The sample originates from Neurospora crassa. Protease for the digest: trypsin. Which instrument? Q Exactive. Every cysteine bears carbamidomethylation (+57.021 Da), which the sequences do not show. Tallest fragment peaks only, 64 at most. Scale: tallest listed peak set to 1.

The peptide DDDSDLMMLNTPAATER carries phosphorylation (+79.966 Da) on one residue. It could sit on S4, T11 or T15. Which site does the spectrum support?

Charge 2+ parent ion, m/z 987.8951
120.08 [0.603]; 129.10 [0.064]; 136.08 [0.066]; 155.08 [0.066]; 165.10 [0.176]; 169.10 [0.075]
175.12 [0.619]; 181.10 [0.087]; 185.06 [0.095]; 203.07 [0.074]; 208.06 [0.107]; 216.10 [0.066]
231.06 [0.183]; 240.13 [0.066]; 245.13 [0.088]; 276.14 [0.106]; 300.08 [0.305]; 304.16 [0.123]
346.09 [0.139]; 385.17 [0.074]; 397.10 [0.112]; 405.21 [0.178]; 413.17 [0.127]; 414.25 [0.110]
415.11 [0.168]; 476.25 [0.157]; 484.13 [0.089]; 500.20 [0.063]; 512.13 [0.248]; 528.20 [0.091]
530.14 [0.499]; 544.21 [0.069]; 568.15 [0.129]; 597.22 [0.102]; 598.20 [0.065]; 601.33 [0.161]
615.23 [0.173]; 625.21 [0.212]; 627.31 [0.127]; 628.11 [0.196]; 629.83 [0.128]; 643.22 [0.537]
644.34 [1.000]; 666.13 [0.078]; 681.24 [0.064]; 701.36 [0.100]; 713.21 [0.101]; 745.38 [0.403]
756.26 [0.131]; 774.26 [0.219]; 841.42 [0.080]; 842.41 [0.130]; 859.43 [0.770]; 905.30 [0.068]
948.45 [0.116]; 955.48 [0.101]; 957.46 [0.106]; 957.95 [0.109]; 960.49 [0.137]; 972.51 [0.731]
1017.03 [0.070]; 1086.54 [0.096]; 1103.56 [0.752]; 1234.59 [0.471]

Placement on S4 fits y8+ at 859.43, y9+ at 972.51 and y10+ at 1103.56; placement on T11 does not. It is S4, and not T15, that fits y6+ at 644.34, y8+ at 859.43 and y10+ at 1103.56. The site of modification is S4; the peptide is DDDS[+79.9663]DLMMLNTPAATER.

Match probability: 99%
Labelled peaks:
169.10	internal PA
175.12	y1+
203.07	a2+
216.10	internal NT
231.06	b2+
240.13	internal PAA
245.13	internal LM
304.16	y2+
346.09	b3+
405.21	y3+
415.11	b4-H3PO4+
476.25	y4+
530.14	b5-H3PO4+
627.31	y6-NH3+
628.11	b5+
643.22	b6-H3PO4+
644.34	y6+
745.38	y7+
774.26	b7-H3PO4+
841.42	y8-H2O+
842.41	y8-NH3+
859.43	y8+
905.30	b8-H3PO4+
955.48	y9-NH3+
972.51	y9+
1103.56	y10+
1234.59	y11+